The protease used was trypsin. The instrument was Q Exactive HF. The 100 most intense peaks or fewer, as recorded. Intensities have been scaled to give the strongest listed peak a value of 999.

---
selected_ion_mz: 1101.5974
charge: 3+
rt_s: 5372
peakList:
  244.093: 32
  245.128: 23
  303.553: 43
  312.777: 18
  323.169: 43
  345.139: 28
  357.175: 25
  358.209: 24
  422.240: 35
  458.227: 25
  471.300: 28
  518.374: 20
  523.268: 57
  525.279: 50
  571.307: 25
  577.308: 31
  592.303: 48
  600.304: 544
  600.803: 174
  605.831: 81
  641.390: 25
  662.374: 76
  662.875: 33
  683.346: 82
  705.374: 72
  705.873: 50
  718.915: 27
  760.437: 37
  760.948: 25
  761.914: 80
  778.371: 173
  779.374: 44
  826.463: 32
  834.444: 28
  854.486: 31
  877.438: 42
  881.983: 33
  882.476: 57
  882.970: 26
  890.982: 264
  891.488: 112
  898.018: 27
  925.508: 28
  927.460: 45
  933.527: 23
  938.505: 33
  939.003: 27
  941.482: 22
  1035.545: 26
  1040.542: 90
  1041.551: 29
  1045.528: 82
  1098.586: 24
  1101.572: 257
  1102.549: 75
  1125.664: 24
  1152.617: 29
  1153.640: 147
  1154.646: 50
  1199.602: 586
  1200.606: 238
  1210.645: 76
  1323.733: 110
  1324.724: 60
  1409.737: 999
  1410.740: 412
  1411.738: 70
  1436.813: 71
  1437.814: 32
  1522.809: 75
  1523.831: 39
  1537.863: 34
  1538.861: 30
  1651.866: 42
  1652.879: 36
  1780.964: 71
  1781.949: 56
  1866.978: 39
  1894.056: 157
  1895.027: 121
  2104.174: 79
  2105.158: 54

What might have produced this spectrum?
VRGPDSAPFLLGLLTNELPLPGPAVGEASTSAR - 99%

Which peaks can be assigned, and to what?
1409.737 (y15) | 1199.602 (y13) | 600.304 (y13(2+)) | 1410.740 (y15+i) | 890.982 (b17(2+)) | 1200.606 (y13+i) | 600.803 (y13(2+)+i) | 778.371 (y8) | 1894.056 (b18) | 1153.640 (b11) | 891.488 (b17(2+)+i) | 1323.733 (b13) | 1040.542 (b10) | 683.346 (b7) | 1045.528 (y11) | 605.831 (b12(2+)) | 761.914 (y16(2+)) | 2104.174 (b20) | 662.374 (b13(2+)) | 1210.645 (b12) | 1522.809 (y16) | 705.374 (y15(2+)) | 1780.964 (b17) | 1436.813 (b14) | 1411.738 (y15+2i) | 1324.724 (b13+i) | 882.476 (b17-NH3(2+)) | 523.268 (y11(2+)) | 525.279 (b5) | 705.873 (y15(2+)+i) | 1154.646 (b11+i) | 592.303 (y6) | 927.460 (b9) | 779.374 (y8+i) | 323.169 (int. PGPA) | 1651.866 (y17) | 877.438 (y9) | 1866.978 (y19) | 760.437 (b15-H2O(2+)) | 1652.879 (y17+i) | 422.240 (int. PGPAV) | 1537.863 (b15) | 881.983 (b17-H2O(2+)) | 662.875 (b13(2+)+i) | 938.505 (b18-H2O(2+)) | 1437.814 (b14+i) | 244.093 (int. NE) | 826.463 (b16(2+)) | 1538.861 (b15+i) | 1041.551 (b10+i) | 471.300 (int. PFLL) | 345.139 (int. TNE) | 939.003 (b18-H2O(2+)+i) | 718.915 (b14(2+)) | 882.970 (b17-NH3(2+)+i) | 357.175 (int. NEL) | 458.227 (int. LTNE) | 245.128 (int. PF)